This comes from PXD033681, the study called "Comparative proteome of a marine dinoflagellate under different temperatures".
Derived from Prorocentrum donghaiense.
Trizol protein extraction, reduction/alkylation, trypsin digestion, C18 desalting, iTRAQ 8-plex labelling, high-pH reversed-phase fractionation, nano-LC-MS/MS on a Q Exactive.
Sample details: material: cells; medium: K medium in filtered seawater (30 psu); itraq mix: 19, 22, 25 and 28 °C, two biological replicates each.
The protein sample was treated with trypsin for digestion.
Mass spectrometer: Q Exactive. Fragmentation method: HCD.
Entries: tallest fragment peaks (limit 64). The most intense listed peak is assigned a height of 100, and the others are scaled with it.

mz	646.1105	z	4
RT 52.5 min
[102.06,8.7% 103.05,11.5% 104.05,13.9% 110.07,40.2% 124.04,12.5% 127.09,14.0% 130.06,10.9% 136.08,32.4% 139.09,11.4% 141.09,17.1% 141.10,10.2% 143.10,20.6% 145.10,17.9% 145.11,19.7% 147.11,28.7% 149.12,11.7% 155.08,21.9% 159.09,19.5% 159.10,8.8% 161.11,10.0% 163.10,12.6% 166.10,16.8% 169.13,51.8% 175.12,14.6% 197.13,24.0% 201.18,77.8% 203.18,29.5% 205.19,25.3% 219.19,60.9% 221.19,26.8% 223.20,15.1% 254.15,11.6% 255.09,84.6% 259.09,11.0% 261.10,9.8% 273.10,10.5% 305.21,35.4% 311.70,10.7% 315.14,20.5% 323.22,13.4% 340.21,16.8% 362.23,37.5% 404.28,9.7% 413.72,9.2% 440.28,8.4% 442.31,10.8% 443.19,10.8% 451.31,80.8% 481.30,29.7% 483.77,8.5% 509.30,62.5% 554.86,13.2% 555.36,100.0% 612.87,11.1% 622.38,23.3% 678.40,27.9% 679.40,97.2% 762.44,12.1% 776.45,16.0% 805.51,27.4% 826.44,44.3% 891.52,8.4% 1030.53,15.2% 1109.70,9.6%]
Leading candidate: [+304.2054]-GFLGM[+15.9949]FGPVMDPEK[+304.2054]K[+304.2054]
P(correct): 0.99
Modified residues: an iTRAQ 8-plex tag on the N-terminus, oxidation on M5, an iTRAQ 8-plex tag on K14 and an iTRAQ 8-plex tag on K15; Formula: C97[13C]21H189N26[15N]3O30S2; Precursor error: -3.2 ppm; Neutral mass: 2580.413 Da; Residues whose order the peaks leave open: F6-G7, P8-V9, P12-E13
Interpreted peaks:
[102.06,8.7%[Imm-E] 103.05,11.5%[?] 104.05,13.9%[Imm-M] 110.07,40.2%[?] 124.04,12.5%[?] 127.09,14.0%[?] 130.06,10.9%[?] 136.08,32.4%[?] 139.09,11.4%[?] 141.09,17.1%[?] 141.10,10.2%[?] 143.10,20.6%[?] 145.10,17.9%[?] 145.11,19.7%[?] 147.11,28.7%[?] 149.12,11.7%[?] 155.08,21.9%[?] 159.09,19.5%[?] 159.10,8.8%[?] 161.11,10.0%[?] 163.10,12.6%[?] 166.10,16.8%[?] 169.13,51.8%[?] 175.12,14.6%[?] 197.13,24.0%[?] 201.18,77.8%[?] 203.18,29.5%[?] 205.19,25.3%[?] 219.19,60.9%[?] 221.19,26.8%[?] 223.20,15.1%[?] 254.15,11.6%[internal GPV] 255.09,84.6%[?] 259.09,11.0%[?] 261.10,9.8%[?] 273.10,10.5%[?] 305.21,35.4%[tag ion] 311.70,10.7%[?] 315.14,20.5%[?] 323.22,13.4%[?] 340.21,16.8%[?] 362.23,37.5%[b1] 404.28,9.7%[?] 413.72,9.2%[?] 440.28,8.4%[?] 442.31,10.8%[y2++] 443.19,10.8%[internal PVMD] 451.31,80.8%[y1] 481.30,29.7%[a2] 483.77,8.5%[?] 509.30,62.5%[b2] 554.86,13.2%[?] 555.36,100.0%[y4++] 612.87,11.1%[y5++] 622.38,23.3%[b3] 678.40,27.9%[y6++] 679.40,97.2%[b4] 762.44,12.1%[b5-CH4SO] 776.45,16.0%[y8++] 805.51,27.4%[?] 826.44,44.3%[b5] 891.52,8.4%[?] 1030.53,15.2%[b7] 1109.70,9.6%[y4]]